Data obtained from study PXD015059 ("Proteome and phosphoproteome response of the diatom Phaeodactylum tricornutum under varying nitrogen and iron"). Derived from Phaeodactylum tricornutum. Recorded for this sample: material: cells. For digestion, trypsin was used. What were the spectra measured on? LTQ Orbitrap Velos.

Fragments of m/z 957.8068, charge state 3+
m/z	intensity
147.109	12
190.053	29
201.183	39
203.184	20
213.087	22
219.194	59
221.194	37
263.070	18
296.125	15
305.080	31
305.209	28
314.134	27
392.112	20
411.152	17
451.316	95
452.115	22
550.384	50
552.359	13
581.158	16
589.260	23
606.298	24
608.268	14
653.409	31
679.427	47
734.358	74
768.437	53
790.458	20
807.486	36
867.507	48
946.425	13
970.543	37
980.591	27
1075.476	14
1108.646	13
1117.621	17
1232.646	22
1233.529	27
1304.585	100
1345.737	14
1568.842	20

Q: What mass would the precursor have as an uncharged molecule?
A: 2870.399 Da = 3 × (m/z − 1.00728).

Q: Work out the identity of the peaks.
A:
y1	451.316
y2	550.384
y3	679.427
y4	807.486
y5	970.543
y6	1117.621
y7	1232.646
y8	1345.737
b1	190.053
b2	305.080
b3	452.115
b4	581.158
y4-NH3	790.458
int DM(ox)E	392.112

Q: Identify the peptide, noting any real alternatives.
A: (ac)-M(ox)DM(ox)EQQK(itraq8)QELDFYQEVK(itraq8)
Conf.: 99%